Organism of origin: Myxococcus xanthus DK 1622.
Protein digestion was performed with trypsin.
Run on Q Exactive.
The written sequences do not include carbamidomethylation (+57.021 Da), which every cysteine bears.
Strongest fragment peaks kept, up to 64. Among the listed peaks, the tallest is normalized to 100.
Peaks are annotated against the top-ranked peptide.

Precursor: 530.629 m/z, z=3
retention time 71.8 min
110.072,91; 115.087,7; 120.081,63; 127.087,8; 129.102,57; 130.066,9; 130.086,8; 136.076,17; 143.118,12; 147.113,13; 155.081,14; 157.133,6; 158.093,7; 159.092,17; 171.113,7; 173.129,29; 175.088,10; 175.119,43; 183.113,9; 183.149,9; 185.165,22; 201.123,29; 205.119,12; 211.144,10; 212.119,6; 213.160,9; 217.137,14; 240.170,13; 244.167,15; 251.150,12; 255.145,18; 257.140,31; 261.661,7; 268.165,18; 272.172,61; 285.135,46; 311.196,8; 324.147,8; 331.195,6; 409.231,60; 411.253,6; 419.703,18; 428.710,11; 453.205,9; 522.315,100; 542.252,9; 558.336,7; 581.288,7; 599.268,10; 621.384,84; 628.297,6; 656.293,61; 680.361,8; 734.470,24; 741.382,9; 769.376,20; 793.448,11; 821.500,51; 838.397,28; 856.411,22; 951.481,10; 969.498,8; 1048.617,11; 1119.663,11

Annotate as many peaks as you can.
ion	m/z
immonium H	110.072
immonium F	120.081
int(GI-CO)	143.118
y1-NH3	158.093
immonium W	159.092
int(GI)	171.113
int(IS-CO)	173.129
y1	175.119
int(IS-H2O)	183.113
int(LV-CO)	185.165
int(IS)	201.123
y3 2+	205.119
int(LV)	213.160
int(LH)	251.150
y2-NH3	255.145
a2	257.140
y4 2+	261.661
y2	272.172
b2	285.135
y5 2+	311.196
y3	409.231
y7 2+	411.253
b8-H2O 2+	419.703
b8 2+	428.710
b3-H2O	453.205
y4	522.315
b4	542.252
b5	599.268
y5	621.384
a6	628.297
b6	656.293
y6	734.470
a7	741.382
b7	769.376
y7	821.500
b8-H2O	838.397
b8	856.411
b9-H2O	951.481
b9	969.498
y10	1048.617
y11	1119.663

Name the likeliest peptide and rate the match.
HFWAGGISLVLHPR - firm, 99%

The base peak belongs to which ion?
m/z 522.315 = y4; the last 4 residues (LHPR), charge 1+.

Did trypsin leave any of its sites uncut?
None.

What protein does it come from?
coproporphyrinogen oxidase (hemF, Q1CXJ4), residues 89 to 102.